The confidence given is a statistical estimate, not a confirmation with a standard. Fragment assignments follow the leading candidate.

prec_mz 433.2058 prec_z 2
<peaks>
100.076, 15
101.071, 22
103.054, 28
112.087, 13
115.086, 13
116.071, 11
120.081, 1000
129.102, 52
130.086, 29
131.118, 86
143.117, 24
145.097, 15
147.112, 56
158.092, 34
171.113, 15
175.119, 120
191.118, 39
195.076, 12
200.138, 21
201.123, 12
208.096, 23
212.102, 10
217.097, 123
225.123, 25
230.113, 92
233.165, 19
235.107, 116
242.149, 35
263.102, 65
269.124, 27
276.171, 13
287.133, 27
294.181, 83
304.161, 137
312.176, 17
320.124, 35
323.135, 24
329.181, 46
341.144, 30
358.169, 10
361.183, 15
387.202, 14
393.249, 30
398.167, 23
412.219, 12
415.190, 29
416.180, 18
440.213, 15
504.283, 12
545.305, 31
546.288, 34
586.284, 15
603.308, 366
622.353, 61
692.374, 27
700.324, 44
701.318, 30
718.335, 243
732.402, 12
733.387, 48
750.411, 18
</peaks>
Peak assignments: y1+ +R at 175.119 | y2+ +E at 304.161 | y4+ +LE at 546.288 | y5+ +G at 603.308 | y6+ +D at 718.335 | b2+ +FD at 263.102 | b3+ +G at 320.124 | y1-NH3+ at 158.092 | y2-NH3+ at 287.133 | y3-H2O+ at 415.190 | y3-NH3+ at 416.180 | y5-NH3+ at 586.284 | y6-H2O+ at 700.324 | a2+ at 235.107 | int. GL-CO at 143.117 | int. GL at 171.113 | immonium R-NH3 at 112.087 | immonium F at 120.081
Candidate: FDGLEER [0.99]
Chemical formula: C37H56N10O14; Bond coverage: 5 of 6; Observed mass: 864.397 Da

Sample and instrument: The origin of the sample is Drosophila melanogaster. The proteins were cleaved with trypsin. Instrument: Q Exactive, HCD.